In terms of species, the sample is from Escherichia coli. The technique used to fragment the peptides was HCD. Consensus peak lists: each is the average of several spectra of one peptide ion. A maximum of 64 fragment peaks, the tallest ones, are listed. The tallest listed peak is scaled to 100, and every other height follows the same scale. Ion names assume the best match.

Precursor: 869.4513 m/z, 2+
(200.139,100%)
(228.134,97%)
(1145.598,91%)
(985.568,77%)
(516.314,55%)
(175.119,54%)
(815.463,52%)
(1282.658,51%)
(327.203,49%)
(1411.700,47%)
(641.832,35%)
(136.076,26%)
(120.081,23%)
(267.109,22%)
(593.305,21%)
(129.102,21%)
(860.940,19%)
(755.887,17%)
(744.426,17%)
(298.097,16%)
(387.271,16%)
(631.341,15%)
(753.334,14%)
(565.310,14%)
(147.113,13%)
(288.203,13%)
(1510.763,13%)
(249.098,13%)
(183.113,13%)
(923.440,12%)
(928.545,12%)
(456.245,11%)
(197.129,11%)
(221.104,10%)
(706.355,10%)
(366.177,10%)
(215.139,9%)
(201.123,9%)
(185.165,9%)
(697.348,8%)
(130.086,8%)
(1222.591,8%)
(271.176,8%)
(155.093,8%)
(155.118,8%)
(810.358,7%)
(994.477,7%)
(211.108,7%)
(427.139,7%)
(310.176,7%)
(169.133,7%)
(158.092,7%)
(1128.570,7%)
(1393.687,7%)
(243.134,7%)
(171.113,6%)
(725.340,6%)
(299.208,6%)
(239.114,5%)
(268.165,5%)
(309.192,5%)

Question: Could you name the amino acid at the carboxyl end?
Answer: R = arginine.

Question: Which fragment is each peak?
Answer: {"175.12": "y1", "288.20": "y2", "387.27": "y3", "516.31": "y4", "631.34": "y5", "744.43": "y6", "815.46": "y7", "928.55": "y8", "985.57": "y9", "1145.60": "y10", "1282.66": "y11", "641.83": "y11 2+", "1411.70": "y12", "706.36": "y12 2+", "1510.76": "y13", "755.89": "y13 2+", "228.13": "b2", "327.20": "b3", "456.25": "b4", "593.31": "b5", "753.33": "b6", "810.36": "b7", "923.44": "b8", "994.48": "b9", "1222.59": "b11", "158.09": "y1-NH3", "271.18": "y2-NH3", "1128.57": "y10-NH3", "1393.69": "y12-H2O", "697.35": "y12-H2O 2+", "211.11": "b2-NH3", "309.19": "b3-H2O", "310.18": "b3-NH3", "200.14": "a2", "299.21": "a3", "565.31": "a5", "725.34": "a6", "860.94": "precursor-NH3 2+", "171.11": "internal GI", "239.11": "internal EH-CO", "249.10": "internal EH-H2O", "267.11": "internal EH", "298.10": "internal HC[Carbamidomethyl]", "366.18": "internal VEH", "427.14": "internal EHC[Carbamidomethyl]"}

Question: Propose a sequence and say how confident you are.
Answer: NLVEHC[Carbamidomethyl]GIALDEVLR [99%]

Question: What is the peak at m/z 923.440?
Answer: At m/z 923.440: b8, corresponding to the first 8 residues (NLVEHCGI), charge 1+.

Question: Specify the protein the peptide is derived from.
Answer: N-acetylglucosamine-6-phosphate deacetylase (nagA, P0AF18), residues 319 to 333.

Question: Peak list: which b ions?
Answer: b2, b3, b4, b5, b6, b7, b8, b9 and b11.